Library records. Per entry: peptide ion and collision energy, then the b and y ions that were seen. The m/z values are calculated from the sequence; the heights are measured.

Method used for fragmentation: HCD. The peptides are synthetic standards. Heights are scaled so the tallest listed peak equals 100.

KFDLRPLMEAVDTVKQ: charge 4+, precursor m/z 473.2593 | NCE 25
{147.076, 5} <y1>; {238.147, 4} <y4++>; {275.171, 7} <y2>; {276.171, 1} <b2>; {295.661, 4} <y5++>; {345.195, 3} <y6++>
{374.240, 7} <y3>; {377.539, 1} <b9+++>; {391.198, 2} <b3>; {435.763, 2} <b7++>; {475.287, 13} <y4>; {501.284, 8} <b8++>
{565.805, 24} <b9++>; {590.314, 38} <y5>; {601.324, 100} <b10++>; {650.858, 12} <b11++>; {689.383, 3} <y6>; {708.371, 8} <b12++>

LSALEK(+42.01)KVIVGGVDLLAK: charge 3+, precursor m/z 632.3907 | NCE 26
{147.113, 2} <y1>; {201.123, 4} <b2>; {406.747, 9} <b7++>; {436.266, 10} <y9++>; {456.282, 31} <b8++>; {512.824, 19} <b9++>
{514.287, 3} <b5>; {559.345, 4} <y5>; {562.358, 5} <b10++>; {691.443, 4} <y13++>; {715.435, 21} <y7>; {755.964, 4} <y14++>
{772.456, 100} <y8>; {812.488, 18} <b7>; {848.024, 15} <y16++>; {871.525, 61} <y9>; {891.540, 17} <y17++>; {911.556, 42} <b8>
{984.609, 14} <y10>; {1024.640, 27} <b9>

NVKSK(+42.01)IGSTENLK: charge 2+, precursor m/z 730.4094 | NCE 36
{147.113, 41} <y1>; {214.119, 28} <b2>; {260.197, 31} <y2>; {342.214, 5} <b3>; {374.240, 36} <y3>; {429.246, 17} <b4>
{503.282, 18} <y4>; {599.351, 16} <b5>; {604.330, 20} <y5>; {623.854, 74} <y11++>; {673.388, 5} <y12++>; {691.362, 16} <y6>
{712.435, 15} <b6>; {748.384, 96} <y7>; {861.468, 65} <y8>; {1031.573, 42} <y9>; {1118.605, 100} <y10>; {1200.622, 15} <b11>
{1246.700, 39} <y11>

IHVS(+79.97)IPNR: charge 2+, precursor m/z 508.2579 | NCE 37
{175.119, 58} <y1>; {251.150, 100} <b2>; {350.219, 17} <b3>; {386.215, 48} <y3>; {451.716, 30} <y7++>; {499.299, 23} <y4>
{666.297, 9} <y5>

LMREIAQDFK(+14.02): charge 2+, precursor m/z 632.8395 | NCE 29
{161.128, 6} <y1>; {308.197, 84} <y2>; {401.233, 1} <b3>; {622.320, 2} <y5>; {842.455, 1} <b7>; {864.446, 3} <y7>
{957.482, 100} <b8>; {1104.551, 5} <b9>

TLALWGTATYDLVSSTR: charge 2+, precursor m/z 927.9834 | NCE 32
{175.119, 4} <y1>; {215.139, 45} <b2>; {276.167, 1} <y2>; {286.176, 100} <b3>; {363.199, 4} <y3>; {399.260, 19} <b4>
{450.231, 18} <y4>; {549.299, 9} <y5>; {585.340, 9} <b5>; {642.361, 4} <b6>; {662.383, 22} <y6>; {728.857, 3} <y13++>
{777.410, 14} <y7>; {940.473, 19} <y8>; {1041.521, 29} <y9>; {1112.558, 24} <y10>; {1213.606, 22} <y11>; {1270.627, 83} <y12>
{1456.707, 31} <y13>; {1569.791, 3} <y14>; {1640.828, 1} <y15>

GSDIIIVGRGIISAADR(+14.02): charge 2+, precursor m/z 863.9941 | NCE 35
{189.135, 82} <y1>; {260.088, 18} <b3>; {304.162, 2} <y2>; {373.172, 42} <b4>; {486.256, 25} <b5>; {515.294, 2} <y10++>
{533.268, 6} <y5>; {564.828, 5} <y11++>; {599.340, 8} <b6>; {621.370, 6} <y12++>; {646.352, 7} <y6>; {677.912, 7} <y13++>
{698.408, 2} <b7>; {734.454, 100} <y14++>; {759.436, 3} <y7>; {791.967, 5} <y15++>; {816.457, 22} <y8>; {911.531, 9} <b9>
{1081.636, 5} <b11>; {1194.720, 6} <b12>; {1281.753, 5} <b13>; {1423.827, 3} <b15>; {1538.854, 43} <b16>

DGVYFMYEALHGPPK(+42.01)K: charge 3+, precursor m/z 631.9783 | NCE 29
{147.113, 15} <y1>; {173.056, 27} <b2>; {272.124, 97} <b3>; {317.218, 7} <y2>; {353.206, 6} <y6++>; {409.748, 2} <y7++>
{414.271, 13} <y3>; {435.187, 9} <b4>; {445.266, 8} <y8++>; {509.788, 12} <y9++>; {511.324, 53} <y4>; {568.345, 79} <y5>
{582.256, 2} <b5>; {591.319, 57} <y10++>; {656.840, 98} <y11++>; {705.404, 53} <y6>; {730.374, 97} <y12++>; {811.905, 100} <y13++>
{818.488, 20} <y7>; {861.440, 1} <y14++>; {889.525, 26} <y8>; {1018.568, 25} <y9>; {1181.631, 35} <y10>; {1312.672, 17} <y11>

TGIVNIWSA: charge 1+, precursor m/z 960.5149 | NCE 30
{272.160, 99} <b3>; {363.166, 27} <y3>; {371.229, 24} <b4>; {485.272, 100} <b5>; {598.356, 97} <b6>; {784.435, 27} <b7>
{871.467, 18} <b8>

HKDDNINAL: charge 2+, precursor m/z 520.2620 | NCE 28
{132.102, 41} <y1>; {203.139, 72} <y2>; {266.161, 15} <b2>; {317.182, 23} <y3>; {362.175, 22} <b6++>; {419.196, 72} <b7++>
{454.715, 100} <b8++>; {496.215, 11} <b4>; {610.258, 38} <b5>; {723.342, 92} <b6>; {837.385, 76} <b7>; {908.422, 36} <b8>